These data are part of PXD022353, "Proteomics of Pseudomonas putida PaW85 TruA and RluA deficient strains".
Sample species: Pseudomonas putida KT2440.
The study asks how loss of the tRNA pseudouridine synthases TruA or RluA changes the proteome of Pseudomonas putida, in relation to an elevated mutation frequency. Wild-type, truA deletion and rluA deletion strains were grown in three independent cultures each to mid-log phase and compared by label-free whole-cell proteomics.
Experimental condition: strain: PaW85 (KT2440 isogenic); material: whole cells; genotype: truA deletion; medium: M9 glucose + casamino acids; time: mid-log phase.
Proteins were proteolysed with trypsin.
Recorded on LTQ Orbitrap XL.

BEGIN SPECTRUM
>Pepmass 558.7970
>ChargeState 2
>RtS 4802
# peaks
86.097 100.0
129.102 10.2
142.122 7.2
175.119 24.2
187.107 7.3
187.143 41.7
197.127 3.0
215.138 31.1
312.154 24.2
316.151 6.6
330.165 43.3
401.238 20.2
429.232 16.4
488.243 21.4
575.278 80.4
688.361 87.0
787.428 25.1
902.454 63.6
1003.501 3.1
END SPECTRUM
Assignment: LTDVISPSER
Estimated confidence: 99%
PTMs: none
Bonds covered: 7 of 9
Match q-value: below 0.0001
From protein: Flagellar motor switch protein FliN (fliN, Q88EU6)
Location: 147-156
Neutral mass: 1115.579 Da
Stretches of unproven order: P7-E9
Peak identities:
  86.097 imm(L/I)
  688.361 y6+
  575.278 y5+
  902.454 y8+
  330.165 b3+
  187.143 a2+
  215.138 b2+
  787.428 y7+
  312.154 b3-H2O+
  175.119 y1+
  488.243 y4+
  401.238 a4+
  429.232 b4+
  316.151 int. TDV
  1003.501 y9+
  197.127 b2-H2O+